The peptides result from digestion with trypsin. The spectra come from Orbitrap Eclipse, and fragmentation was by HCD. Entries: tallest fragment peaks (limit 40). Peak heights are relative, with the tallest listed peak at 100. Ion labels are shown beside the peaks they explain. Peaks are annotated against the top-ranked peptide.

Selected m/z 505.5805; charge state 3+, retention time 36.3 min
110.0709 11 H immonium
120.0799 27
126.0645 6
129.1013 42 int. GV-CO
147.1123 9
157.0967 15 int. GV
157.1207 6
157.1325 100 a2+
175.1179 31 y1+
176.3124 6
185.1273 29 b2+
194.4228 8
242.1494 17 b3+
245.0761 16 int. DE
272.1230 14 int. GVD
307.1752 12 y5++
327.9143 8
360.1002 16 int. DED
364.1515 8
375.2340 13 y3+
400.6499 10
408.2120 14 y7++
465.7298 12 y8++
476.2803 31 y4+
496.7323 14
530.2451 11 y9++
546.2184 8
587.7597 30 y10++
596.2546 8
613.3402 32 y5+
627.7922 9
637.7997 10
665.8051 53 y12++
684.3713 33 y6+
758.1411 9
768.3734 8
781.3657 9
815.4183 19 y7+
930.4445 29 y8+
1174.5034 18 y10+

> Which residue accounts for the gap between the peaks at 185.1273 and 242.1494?
The separation is 57.0221, consistent with glycine (G) at residue mass 57.0215.

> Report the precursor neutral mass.
The value is 1513.720 Da, the product of (m/z − 1.00728) and 3.

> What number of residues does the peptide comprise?
A total of 14 residues.

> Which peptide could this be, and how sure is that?
ALGVDEDMAHTSIR (confidence 0.99)

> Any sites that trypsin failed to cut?
Missed sites: 0.

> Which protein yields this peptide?
Cysteine desulfurase, mitochondrial (NIFS1, O49543), residues 390 to 403 (not unique: other genes encoding it, 2).

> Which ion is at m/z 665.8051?
At m/z 665.8051 the ion is y12++, which denotes the last 12 residues (GVDEDMAHTSIR), charge 2+.

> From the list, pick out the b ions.
b2 and b3.